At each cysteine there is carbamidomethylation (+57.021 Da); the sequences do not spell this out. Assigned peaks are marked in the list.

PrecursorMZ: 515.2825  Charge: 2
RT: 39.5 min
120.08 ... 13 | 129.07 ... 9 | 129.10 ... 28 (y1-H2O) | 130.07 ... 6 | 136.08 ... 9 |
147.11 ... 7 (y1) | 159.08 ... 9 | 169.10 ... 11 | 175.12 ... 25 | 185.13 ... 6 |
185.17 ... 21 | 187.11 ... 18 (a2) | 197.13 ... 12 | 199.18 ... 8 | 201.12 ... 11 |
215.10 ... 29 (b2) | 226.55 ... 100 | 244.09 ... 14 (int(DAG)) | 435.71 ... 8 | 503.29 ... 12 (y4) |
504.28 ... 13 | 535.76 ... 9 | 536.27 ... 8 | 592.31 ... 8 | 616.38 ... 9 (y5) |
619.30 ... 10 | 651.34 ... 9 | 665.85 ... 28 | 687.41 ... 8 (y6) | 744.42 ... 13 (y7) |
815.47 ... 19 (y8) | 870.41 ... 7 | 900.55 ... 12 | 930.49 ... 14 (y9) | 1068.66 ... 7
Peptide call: VDAGAIDQLK
Confidence in the match: 99%
PTMs: none
Formula: C44H76N12O16
Explained intensity: 32%
Residues the ladder does not order: D7-L9

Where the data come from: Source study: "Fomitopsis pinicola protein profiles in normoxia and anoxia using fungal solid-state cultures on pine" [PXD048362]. Species: Fomitopsis pinicola. Enzyme: trypsin. MS/MS acquired on Orbitrap Exploris 480.